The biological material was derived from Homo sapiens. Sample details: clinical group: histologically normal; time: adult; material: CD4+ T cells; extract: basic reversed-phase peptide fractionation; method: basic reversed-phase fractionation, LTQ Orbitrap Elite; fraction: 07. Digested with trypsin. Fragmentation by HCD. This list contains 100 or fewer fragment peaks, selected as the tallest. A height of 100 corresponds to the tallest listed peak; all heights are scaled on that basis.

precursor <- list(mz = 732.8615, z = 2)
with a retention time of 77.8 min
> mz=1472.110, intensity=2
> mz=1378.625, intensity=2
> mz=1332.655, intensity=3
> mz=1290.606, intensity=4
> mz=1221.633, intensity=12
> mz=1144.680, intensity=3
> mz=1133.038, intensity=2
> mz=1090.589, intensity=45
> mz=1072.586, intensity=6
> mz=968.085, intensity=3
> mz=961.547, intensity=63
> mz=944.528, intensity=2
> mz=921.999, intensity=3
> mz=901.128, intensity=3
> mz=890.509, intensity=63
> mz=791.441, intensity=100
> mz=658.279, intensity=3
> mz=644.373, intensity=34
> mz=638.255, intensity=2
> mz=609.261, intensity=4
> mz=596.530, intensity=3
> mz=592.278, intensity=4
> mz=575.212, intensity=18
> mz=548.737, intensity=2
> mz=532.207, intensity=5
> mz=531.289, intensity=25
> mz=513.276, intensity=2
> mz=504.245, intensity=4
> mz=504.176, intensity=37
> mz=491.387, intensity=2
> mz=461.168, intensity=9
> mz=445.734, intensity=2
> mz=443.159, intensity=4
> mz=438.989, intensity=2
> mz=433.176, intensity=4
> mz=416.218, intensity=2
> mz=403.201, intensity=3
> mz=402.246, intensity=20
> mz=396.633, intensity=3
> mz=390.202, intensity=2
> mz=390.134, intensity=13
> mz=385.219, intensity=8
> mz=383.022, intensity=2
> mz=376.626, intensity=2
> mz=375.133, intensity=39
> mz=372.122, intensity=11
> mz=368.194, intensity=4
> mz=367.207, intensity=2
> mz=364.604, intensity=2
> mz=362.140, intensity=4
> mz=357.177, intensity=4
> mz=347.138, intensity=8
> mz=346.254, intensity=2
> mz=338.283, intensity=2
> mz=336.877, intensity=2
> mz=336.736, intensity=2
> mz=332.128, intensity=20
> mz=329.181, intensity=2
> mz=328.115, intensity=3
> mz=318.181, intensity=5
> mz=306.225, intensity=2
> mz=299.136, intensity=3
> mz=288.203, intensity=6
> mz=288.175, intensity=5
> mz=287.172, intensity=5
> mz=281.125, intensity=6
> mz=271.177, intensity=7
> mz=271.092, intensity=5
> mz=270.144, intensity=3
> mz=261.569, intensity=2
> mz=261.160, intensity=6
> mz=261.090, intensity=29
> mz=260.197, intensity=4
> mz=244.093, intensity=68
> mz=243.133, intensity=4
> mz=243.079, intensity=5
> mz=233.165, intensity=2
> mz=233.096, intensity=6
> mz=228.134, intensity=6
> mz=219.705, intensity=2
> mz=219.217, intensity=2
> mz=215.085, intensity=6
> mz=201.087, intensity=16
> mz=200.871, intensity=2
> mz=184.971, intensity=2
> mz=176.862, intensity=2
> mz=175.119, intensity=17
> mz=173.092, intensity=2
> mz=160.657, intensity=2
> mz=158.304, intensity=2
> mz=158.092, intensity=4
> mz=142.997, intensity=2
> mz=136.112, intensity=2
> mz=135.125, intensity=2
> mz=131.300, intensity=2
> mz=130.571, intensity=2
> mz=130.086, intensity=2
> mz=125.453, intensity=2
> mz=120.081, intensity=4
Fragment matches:
  175.119 y1
  288.203 y2
  402.246 y3
  531.289 y4
  644.373 y5
  791.441 y6
  890.509 y7
  961.547 y8
  1090.589 y9
  1221.633 y10
  244.093 b2
  375.133 b3
  504.176 b4
  575.212 b5
  1290.606 b11
  158.092 y1-NH3
  271.177 y2-NH3
  385.219 y3-NH3
  513.276 y4-H2O
  944.528 y8-NH3
  1072.586 y9-H2O
  1332.655 y11-H2O
  347.138 a3
  173.092 internal EA-CO
  201.087 internal EA
  228.134 internal NL
  233.096 internal EM-CO
  233.165 internal FL-CO
  243.079 internal EM-H2O
  243.133 internal LE
  261.090 internal EM
  261.160 internal FL
  318.181 internal AVF
  332.128 internal MEA
  357.177 internal LEN
  372.122 internal EME-H2O
  390.134 internal EME
  390.202 internal FLE
  461.168 internal EMEA
  504.245 internal FLEN
  120.081 immonium F
Proposed peptide: [Carbamyl]-AEMEAVFLENLR (confidence 0.99)
Elemental formula: C63H101N17O21S
Theoretical neutral mass: 1463.7079 Da
Share of listed intensity explained: 82%
Bonds covered: 10 of 11
From protein: Putative hydroxypyruvate isomerase (HYI, Q5T013)
Position in protein: 123-134
Taxon: Homo sapiens
Precursor neutral mass: 1463.708 Da